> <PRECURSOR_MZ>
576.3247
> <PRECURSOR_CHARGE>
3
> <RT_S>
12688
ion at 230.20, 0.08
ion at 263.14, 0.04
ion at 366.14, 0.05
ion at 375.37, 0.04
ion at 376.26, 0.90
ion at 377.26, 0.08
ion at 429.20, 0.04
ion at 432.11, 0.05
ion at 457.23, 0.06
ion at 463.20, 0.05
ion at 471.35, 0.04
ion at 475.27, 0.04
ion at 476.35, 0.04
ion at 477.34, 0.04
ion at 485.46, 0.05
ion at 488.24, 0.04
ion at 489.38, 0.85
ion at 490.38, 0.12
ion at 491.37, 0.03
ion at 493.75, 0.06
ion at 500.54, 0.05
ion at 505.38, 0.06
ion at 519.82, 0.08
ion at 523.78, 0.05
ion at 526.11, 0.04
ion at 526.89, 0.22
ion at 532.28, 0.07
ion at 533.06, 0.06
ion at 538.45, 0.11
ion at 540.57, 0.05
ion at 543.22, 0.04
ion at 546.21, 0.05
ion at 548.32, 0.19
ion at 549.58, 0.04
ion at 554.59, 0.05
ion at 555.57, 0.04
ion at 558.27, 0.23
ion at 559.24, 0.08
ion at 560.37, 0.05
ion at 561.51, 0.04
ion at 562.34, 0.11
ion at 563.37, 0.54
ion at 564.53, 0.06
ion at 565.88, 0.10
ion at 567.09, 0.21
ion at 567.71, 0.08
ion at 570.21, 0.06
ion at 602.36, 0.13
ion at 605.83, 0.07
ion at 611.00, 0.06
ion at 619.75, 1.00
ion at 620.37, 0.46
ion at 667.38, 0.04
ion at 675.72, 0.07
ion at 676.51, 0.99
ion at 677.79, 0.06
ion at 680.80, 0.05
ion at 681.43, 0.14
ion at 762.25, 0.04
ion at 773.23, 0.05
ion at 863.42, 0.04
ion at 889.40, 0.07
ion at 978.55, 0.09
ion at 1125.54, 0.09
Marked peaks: y1 = 376.26, y2 = 489.38, y3 = 602.36, y4²⁺ = 375.37, b5 = 863.42, b6 = 978.55, b7 = 1125.54, b7²⁺ = 563.37, b8²⁺ = 619.75, b9²⁺ = 676.51, y2-H2O = 471.35, b9-H2O²⁺ = 667.38, y1 M+1 = 377.26, y2 M+1 = 490.38
Proposed sequence: (tmt)-C(cam)MQLTDFILK(tmt)
Confidence: very likely
Modifications: a TMT 6/10/11-plex tag on the N-terminus, carbamidomethylation on C1 and a TMT 6/10/11-plex tag on K10
Chemical formula: C72[13C]8H133N15[15N]2O20S2
Theoretical neutral mass: 1725.9563 Da
Bond coverage: 5 of 9
Observed mass: 1725.952 Da

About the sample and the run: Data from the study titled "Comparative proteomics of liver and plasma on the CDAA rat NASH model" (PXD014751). In terms of species, the sample is from Rattus norvegicus. Sample details: strain: Han Wistar (RjHan:WI); time: 12 weeks on diet; diet: CDAA and CSAA animals mixed in one TMT plex. Proteolysis was carried out with trypsin. The spectra come from Orbitrap Fusion Lumos, and fragmentation was by CID. Fragment tolerance: 0.5 m/z.